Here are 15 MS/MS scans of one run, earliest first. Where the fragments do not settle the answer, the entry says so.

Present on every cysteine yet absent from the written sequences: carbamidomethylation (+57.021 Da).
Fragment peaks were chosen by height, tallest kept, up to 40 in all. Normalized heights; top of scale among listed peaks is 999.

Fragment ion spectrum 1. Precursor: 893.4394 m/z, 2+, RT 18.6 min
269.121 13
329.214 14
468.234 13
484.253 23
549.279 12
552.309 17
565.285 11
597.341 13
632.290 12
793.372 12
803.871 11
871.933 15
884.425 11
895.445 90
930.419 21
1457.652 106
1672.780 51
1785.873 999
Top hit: ISKPGNPYYSNTDTTK - probable
Molecular formula: C78H120N20O28 | Organism: Flavobacterium johnsoniae | Observed mass: 1784.864 Da
Peaks accounted for:
m/z 565.29: y5
m/z 1457.65: y13
m/z 793.37: y14^2
m/z 1672.78: y15
m/z 329.21: b3
m/z 597.34: b6
m/z 884.43: prec-H2O^2
m/z 1785.87: prec

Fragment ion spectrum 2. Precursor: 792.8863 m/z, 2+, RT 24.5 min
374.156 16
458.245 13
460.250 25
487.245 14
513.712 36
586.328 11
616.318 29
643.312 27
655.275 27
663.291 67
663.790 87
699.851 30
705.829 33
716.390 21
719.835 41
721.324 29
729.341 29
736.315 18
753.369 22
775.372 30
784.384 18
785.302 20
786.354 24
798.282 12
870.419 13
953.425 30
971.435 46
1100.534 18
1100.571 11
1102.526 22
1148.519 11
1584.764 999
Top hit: GEIWKTDDENHIK - probable
Molecular formula: C69H105N19O24 | Organism: Flavobacterium johnsoniae | Observed mass: 1583.758 Da
Peaks accounted for:
m/z 971.44: y8
m/z 643.31: y10^2
m/z 699.85: y11^2
m/z 663.29: b11^2
m/z 719.84: b12^2
m/z 953.43: y8-H2O
m/z 784.38: prec-NH3^2
m/z 1584.76: prec
m/z 663.79: b11^2 iso1

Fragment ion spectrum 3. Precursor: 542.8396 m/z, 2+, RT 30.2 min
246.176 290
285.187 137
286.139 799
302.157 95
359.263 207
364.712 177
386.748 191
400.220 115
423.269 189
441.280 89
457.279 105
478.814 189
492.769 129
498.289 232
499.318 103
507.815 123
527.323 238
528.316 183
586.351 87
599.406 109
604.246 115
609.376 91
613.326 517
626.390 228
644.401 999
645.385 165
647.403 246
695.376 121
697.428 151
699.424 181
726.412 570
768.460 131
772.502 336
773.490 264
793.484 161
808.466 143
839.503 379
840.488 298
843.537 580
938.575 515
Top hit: AGLAKGDIIVK - confident
Molecular formula: C49H89N13O14 | Organism: Flavobacterium johnsoniae | Observed mass: 1083.665 Da
Peaks accounted for:
m/z 246.18: y2
m/z 359.26: y3
m/z 644.40: y6
m/z 772.50: y7
m/z 386.75: y7^2
m/z 843.54: y8
m/z 478.81: y9^2
m/z 441.28: b5
m/z 613.33: b7
m/z 726.41: b8
m/z 839.50: b9
m/z 938.58: b10
m/z 285.19: y5-H2O^2
m/z 626.39: y6-H2O
m/z 423.27: b5-H2O
m/z 286.14: int. GDI

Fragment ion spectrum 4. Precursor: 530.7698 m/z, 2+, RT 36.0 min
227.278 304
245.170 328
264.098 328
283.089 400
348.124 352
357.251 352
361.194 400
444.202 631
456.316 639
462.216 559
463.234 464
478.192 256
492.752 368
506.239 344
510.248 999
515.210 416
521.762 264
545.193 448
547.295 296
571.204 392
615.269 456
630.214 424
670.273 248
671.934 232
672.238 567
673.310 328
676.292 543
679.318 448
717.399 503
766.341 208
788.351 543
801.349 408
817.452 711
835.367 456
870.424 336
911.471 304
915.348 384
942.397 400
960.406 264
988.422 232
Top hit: NETEMVIPK - probable
Molecular formula: C45H77N11O16S | Organism: Flavobacterium johnsoniae | Observed mass: 1059.525 Da
Peaks accounted for:
m/z 357.25: y3
m/z 456.32: y4
m/z 817.45: y7
m/z 521.76: prec-H2O^2

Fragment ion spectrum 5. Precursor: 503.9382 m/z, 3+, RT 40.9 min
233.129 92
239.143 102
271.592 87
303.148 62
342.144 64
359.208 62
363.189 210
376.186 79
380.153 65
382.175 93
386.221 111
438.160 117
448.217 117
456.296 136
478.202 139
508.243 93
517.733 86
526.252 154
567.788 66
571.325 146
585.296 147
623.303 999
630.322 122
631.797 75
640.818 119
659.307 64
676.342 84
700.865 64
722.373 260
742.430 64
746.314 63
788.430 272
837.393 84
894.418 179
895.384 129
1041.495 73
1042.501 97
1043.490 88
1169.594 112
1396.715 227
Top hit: LVQKFGDVPYTDK - confident
Molecular formula: C70H108N16O21 | Observed mass: 1508.793 Da
Peaks accounted for:
m/z 363.19: y3
m/z 526.25: y4
m/z 623.30: y5
m/z 722.37: y6
m/z 837.39: y7
m/z 894.42: y8
m/z 1041.50: y9
m/z 1169.59: y10
m/z 585.30: y10^2
m/z 1396.72: y12
m/z 788.43: b7
m/z 508.24: y4-H2O
m/z 303.15: y5-H2O^2
m/z 640.82: y11-NH3^2
m/z 448.22: int. KFGD

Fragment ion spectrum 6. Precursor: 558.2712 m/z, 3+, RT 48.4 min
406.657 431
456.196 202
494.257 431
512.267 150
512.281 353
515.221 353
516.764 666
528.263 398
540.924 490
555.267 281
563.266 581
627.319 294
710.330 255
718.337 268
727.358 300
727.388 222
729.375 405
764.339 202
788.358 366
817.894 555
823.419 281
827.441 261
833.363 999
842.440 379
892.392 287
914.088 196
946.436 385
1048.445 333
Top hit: GFNHVYDLTNTTYK - probable
Molecular formula: C76H109N19O24 | Organism: Flavobacterium johnsoniae | Observed mass: 1671.792 Da
Peaks accounted for:
m/z 512.27: y4
m/z 727.36: y6
m/z 456.20: b4
m/z 555.27: b5
m/z 718.34: b6
m/z 833.36: b7
m/z 946.44: b8
m/z 494.26: y4-H2O
m/z 710.33: y6-NH3
m/z 823.42: y7-NH3
m/z 515.22: int. HVYD

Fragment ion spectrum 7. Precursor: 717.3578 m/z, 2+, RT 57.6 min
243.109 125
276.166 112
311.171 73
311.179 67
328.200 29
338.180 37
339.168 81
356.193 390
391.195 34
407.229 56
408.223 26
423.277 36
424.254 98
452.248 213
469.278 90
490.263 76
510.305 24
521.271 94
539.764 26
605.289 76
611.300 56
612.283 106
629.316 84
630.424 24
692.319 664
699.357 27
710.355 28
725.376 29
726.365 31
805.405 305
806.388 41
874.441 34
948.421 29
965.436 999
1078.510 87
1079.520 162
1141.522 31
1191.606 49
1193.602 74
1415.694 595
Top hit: QNLICISDVDTR - confident
Molecular formula: C58H100N18O22S | Organism: Flavobacterium johnsoniae | Observed mass: 1432.701 Da
Peaks accounted for:
m/z 276.17: y2
m/z 391.20: y3
m/z 490.26: y4
m/z 605.29: y5
m/z 692.32: y6
m/z 805.41: y7
m/z 965.44: y8
m/z 539.76: y9^2
m/z 1191.61: y10
m/z 243.11: b2
m/z 356.19: b3
m/z 469.28: b4
m/z 338.18: b3-H2O
m/z 339.17: b3-NH3
m/z 452.25: b4-NH3
m/z 611.30: b5-H2O
m/z 612.28: b5-NH3
m/z 1141.52: b10-NH3
m/z 328.20: a3

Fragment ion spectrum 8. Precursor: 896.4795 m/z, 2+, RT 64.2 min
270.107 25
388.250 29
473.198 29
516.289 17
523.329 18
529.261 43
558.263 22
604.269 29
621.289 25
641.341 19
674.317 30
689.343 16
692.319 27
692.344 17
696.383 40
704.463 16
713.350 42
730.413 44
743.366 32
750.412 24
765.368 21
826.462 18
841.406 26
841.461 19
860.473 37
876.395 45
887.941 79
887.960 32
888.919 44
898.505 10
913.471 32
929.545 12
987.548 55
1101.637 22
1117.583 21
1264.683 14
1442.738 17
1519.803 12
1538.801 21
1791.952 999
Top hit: ASELQYLKEINDLQK - probable
Molecular formula: C79H130N20O27 | Organism: Flavobacterium johnsoniae | Observed mass: 1790.944 Da
Peaks accounted for:
m/z 388.25: y3
m/z 730.41: y6
m/z 987.55: y8
m/z 696.38: y11^2
m/z 529.26: b5
m/z 692.32: b6
m/z 270.11: b3-H2O
m/z 674.32: b6-H2O
m/z 887.96: prec-NH3^2
m/z 1791.95: prec

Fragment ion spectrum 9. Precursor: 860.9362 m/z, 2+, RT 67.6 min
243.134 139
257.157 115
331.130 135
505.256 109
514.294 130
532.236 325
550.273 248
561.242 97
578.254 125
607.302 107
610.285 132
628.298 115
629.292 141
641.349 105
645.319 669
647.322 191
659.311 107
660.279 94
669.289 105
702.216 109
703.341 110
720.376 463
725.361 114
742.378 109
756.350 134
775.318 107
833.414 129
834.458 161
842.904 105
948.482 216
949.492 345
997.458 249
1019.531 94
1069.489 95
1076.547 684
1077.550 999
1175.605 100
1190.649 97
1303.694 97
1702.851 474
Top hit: TTNTNIGADIGLFNNR - probable
Molecular formula: C72H117N23O26 | Organism: Flavobacterium johnsoniae | Observed mass: 1719.858 Da
Peaks accounted for:
m/z 550.27: y4
m/z 720.38: y6
m/z 948.48: y8
m/z 1019.53: y9
m/z 1076.55: y10
m/z 532.24: b5
m/z 645.32: b6
m/z 628.30: b6-NH3
m/z 756.35: b8-NH3

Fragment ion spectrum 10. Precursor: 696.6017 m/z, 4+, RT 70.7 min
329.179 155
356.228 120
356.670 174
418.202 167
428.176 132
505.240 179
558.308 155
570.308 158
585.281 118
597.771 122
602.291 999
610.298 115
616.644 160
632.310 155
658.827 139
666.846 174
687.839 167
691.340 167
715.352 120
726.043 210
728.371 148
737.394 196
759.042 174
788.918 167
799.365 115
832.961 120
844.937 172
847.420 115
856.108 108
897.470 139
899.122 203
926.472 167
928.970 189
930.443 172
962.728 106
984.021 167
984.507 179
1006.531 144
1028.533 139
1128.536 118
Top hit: AFYLDPEKYLVQKEEISQPSENR - probable
Molecular formula: C125H191N31O41 | Organism: Flavobacterium johnsoniae | Observed mass: 2782.378 Da
Peaks accounted for:
m/z 418.20: y3
m/z 505.24: y4
m/z 602.29: y5
m/z 658.83: y11^2
m/z 610.30: b5
m/z 984.02: b16^2
m/z 356.67: y6-H2O^2
m/z 799.37: y7-H2O

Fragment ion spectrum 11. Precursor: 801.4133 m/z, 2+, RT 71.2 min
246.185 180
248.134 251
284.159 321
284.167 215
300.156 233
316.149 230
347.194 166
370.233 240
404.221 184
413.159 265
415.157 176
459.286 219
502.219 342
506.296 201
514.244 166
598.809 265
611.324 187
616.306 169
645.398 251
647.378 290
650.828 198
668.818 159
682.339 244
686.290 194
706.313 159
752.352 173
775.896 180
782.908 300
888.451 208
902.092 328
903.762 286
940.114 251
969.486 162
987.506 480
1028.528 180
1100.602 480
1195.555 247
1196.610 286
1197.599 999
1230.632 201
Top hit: ALDSDLVNEWAIQK - probable
Molecular formula: C71H112N18O24 | Organism: Flavobacterium johnsoniae | Observed mass: 1600.812 Da
Peaks accounted for:
m/z 459.29: y4
m/z 888.45: y7
m/z 987.51: y8
m/z 1100.60: y9
m/z 300.16: b3
m/z 502.22: b5
m/z 1197.60: y10-H2O

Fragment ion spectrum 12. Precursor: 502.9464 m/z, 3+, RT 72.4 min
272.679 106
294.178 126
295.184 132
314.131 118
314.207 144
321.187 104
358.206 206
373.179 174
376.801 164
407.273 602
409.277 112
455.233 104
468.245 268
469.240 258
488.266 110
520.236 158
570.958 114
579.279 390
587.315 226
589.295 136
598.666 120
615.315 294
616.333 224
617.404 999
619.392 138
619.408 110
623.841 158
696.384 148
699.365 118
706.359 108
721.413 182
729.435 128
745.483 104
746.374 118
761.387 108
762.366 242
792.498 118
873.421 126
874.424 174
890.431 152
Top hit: EIKDFEQIPLFK - probable
Molecular formula: C72H111N15O20 | Organism: Flavobacterium johnsoniae | Observed mass: 1505.817 Da
Peaks accounted for:
m/z 294.18: y2
m/z 407.27: y3
m/z 617.40: y5
m/z 762.37: b6
m/z 890.43: b7
m/z 623.84: y10-H2O^2
m/z 468.25: b4-H2O
m/z 615.32: b5-H2O
m/z 373.18: b6-NH3^2

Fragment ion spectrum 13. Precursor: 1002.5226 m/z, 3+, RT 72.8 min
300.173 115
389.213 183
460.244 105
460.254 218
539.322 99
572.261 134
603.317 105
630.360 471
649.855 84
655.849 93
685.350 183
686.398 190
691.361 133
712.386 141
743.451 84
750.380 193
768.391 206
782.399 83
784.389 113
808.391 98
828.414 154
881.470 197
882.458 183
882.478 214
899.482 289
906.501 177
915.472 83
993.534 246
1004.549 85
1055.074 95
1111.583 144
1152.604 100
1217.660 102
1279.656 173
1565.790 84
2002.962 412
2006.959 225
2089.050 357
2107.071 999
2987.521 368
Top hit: VENGATLTIPAGTTIEGTGGTASYIAVAQGGK - probable
Molecular formula: C129H213N35O47 | Organism: Flavobacterium johnsoniae | Observed mass: 3004.546 Da
Peaks accounted for:
m/z 389.21: y4
m/z 460.25: y5
m/z 630.36: y7
m/z 743.45: y8
m/z 906.50: y9
m/z 993.53: y10
m/z 1279.66: y14
m/z 2107.07: y23
m/z 1217.66: y26^2
m/z 572.26: b6
m/z 685.35: b7
m/z 899.48: b9
m/z 603.32: y13-NH3^2
m/z 2089.05: y23-H2O
m/z 1152.60: y25-NH3^2
m/z 768.39: b8-H2O
m/z 881.47: b9-H2O
m/z 882.46: b9-NH3
m/z 882.48: b9-H2O iso1

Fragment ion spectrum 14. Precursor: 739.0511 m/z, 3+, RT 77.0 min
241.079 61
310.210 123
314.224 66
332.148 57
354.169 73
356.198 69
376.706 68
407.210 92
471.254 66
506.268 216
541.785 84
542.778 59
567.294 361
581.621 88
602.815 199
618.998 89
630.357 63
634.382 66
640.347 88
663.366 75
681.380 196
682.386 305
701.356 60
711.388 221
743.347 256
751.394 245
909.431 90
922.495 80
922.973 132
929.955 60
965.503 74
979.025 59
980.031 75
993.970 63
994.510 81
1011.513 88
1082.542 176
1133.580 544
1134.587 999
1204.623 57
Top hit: EEIPLVMQAAPADVYAQIEK - probable
Molecular formula: C99H159N23O32S | Organism: Flavobacterium johnsoniae | Observed mass: 2214.131 Da
Peaks accounted for:
m/z 751.39: y6
m/z 965.50: y8
m/z 1133.58: y10
m/z 567.29: y10^2
m/z 1204.62: y11
m/z 602.82: y11^2
m/z 922.50: y17^2
m/z 979.03: y18^2
m/z 681.38: b6
m/z 1011.51: b9
m/z 1082.54: b10
m/z 241.08: b2-H2O
m/z 354.17: b3-H2O
m/z 663.37: b6-H2O
m/z 994.51: b9-NH3
m/z 310.21: int. PLV
m/z 640.35: int. PLVMQA

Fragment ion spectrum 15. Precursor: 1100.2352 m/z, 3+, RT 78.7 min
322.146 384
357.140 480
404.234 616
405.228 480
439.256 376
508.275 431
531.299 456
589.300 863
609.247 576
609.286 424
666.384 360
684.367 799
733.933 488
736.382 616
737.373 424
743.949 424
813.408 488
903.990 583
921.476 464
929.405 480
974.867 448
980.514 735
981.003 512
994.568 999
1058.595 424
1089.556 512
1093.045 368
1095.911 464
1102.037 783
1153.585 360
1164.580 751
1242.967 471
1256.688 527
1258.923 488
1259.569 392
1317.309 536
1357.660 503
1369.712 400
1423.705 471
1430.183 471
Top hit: VQILDPSLQASNTPIEVSLENNSIFGQQTR - possible
Observed mass: 3297.684 Da
Peaks accounted for:
m/z 589.30: y5
m/z 736.38: y6
m/z 1164.58: y10
m/z 666.38: b6
m/z 994.57: b9

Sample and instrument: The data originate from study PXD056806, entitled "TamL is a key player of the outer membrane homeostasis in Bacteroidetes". Species of origin: Flavobacterium johnsoniae. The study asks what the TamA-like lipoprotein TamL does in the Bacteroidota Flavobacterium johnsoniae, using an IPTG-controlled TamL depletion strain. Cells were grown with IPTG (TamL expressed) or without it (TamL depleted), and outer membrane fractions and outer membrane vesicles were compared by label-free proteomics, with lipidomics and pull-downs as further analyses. Sample details: medium: CYE medium. enzyme=trypsin. Measured on timsTOF Pro.